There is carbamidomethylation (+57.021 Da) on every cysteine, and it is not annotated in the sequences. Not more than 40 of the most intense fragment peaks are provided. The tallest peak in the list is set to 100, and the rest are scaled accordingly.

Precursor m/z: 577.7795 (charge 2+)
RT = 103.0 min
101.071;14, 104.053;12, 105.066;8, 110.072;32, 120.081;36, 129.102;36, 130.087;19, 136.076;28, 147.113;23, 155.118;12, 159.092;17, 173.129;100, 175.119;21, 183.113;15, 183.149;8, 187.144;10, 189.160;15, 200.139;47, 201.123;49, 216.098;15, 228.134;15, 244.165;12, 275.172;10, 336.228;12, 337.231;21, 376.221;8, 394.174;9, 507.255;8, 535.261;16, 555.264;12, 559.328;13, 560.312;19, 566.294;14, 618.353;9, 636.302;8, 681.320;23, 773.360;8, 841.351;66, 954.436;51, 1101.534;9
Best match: SLLCDW[Trp->Kynurenin]TGAK
Assignment confidence: 90%
Alternative assignments: none found
Calculated mass: 1153.5438 Da; Precursor error: +0.6 ppm; Bond coverage: 7 of 9; Source protein: Guanine nucleotide-binding protein-like 3 (GNL3, F1NLK0); Organism: Gallus gallus; Order taken from the database: S1-L2, G8-A9
Peak annotations:
101.071;14 <unknown>, 104.053;12 <unknown>, 105.066;8 <unknown>, 110.072;32 <unknown>, 120.081;36 <unknown>, 129.102;36 <y1-H2O>, 130.087;19 <y1-NH3>, 136.076;28 <unknown>, 147.113;23 <y1>, 155.118;12 <unknown>, 159.092;17 <imm(W)>, 173.129;100 <a2>, 175.119;21 <unknown>, 183.113;15 <b2-H2O>, 183.149;8 <unknown>, 187.144;10 <unknown>, 189.160;15 <unknown>, 200.139;47 <y2-H2O>, 201.123;49 <b2>, 216.098;15 <unknown>, 228.134;15 <unknown>, 244.165;12 <unknown>, 275.172;10 <y3>, 336.228;12 <unknown>, 337.231;21 <unknown>, 376.221;8 <y4>, 394.174;9 <unknown>, 507.255;8 <unknown>, 535.261;16 <unknown>, 555.264;12 <unknown>, 559.328;13 <unknown>, 560.312;19 <unknown>, 566.294;14 <y5>, 618.353;9 <unknown>, 636.302;8 <unknown>, 681.320;23 <y6>, 773.360;8 <unknown>, 841.351;66 <y7>, 954.436;51 <y8>, 1101.534;9 <unknown>

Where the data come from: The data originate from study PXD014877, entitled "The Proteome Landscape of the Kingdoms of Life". Sample conditions: organism: Gallus gallus; fraction: high-pH fraction 7. Enzyme: trypsin. The peptide ions were fragmented by HCD; the mass spectrometer was Q Exactive.